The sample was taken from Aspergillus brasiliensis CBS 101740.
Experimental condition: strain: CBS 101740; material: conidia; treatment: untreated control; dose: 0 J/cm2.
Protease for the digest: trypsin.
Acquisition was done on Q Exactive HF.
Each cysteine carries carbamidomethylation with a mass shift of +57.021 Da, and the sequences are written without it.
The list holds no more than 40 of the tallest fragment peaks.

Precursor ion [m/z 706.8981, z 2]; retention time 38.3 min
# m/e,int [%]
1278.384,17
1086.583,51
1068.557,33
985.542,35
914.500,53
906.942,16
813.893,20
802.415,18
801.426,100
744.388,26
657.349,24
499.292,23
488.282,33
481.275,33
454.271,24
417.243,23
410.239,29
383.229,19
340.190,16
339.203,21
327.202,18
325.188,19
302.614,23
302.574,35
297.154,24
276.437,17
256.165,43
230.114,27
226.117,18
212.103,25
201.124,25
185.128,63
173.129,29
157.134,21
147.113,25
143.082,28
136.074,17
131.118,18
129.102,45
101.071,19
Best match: LAAATALGNAAAGNVK
Confidence: very strong
Modifications: none
Chemical formula: C60H105N19O20
Calculated mass: 1411.7783 Da
Precursor error: +2.3 ppm
Intensity explained: 56%
Protein: TATA-binding protein interacting (TIP20) domain-containing protein (ASPBRDRAFT_111874, A0A1L9V0S9)
Residues: 687-702
Species: Aspergillus brasiliensis
Residues whose order the peaks leave open: L1-A2, N9-A11, G13-V15
Peaks accounted for: 129.102 y1-H2O; 143.082 int(AA); 147.113 y1; 157.134 a2; 185.128 b2; 256.165 b3; 327.202 b4; 410.239 b5-H2O; 417.243 y4; 481.275 b6-H2O; 488.282 y5; 499.292 b6; 744.388 y8; 801.426 y9; 914.500 y10; 985.542 y11; 1086.583 y12